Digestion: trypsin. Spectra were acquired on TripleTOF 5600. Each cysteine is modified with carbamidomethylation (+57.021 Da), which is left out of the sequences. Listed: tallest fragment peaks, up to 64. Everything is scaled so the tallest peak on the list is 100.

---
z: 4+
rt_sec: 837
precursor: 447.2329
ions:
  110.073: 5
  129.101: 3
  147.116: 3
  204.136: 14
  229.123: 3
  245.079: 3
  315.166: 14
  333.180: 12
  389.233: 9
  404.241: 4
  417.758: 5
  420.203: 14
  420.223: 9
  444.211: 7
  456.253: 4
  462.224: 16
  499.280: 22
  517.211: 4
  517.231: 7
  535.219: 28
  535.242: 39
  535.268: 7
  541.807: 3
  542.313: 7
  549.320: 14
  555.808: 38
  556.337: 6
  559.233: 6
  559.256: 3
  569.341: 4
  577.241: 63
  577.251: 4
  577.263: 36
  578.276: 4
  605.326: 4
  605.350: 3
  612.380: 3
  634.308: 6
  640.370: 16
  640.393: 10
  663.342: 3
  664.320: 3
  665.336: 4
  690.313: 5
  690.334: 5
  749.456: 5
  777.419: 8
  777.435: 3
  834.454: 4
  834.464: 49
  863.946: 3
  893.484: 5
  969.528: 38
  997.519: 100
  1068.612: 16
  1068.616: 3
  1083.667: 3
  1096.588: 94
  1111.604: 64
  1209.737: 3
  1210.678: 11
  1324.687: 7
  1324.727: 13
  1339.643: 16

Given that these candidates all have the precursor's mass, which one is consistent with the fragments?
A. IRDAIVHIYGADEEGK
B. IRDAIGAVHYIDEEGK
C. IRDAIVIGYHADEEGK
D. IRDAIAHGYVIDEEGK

D, IRDAIAHGYVIDEEGK.

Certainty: 99%
Identified fragments: 204.136 [y2], 333.180 [y3], 462.224 [y4], 577.251 [y5], 690.334 [y6], 456.253 [b4], 569.341 [b5], 640.370 [b6], 777.435 [b7], 834.454 [b8], 997.519 [b9], 1096.588 [b10], 605.350 [b11^2], 1324.687 [b12], 129.101 [y1-H2O], 315.166 [y3-H2O], 444.211 [y4-H2O], 559.233 [y5-H2O], 612.380 [a6], 969.528 [a9], 110.073 [imm(H)]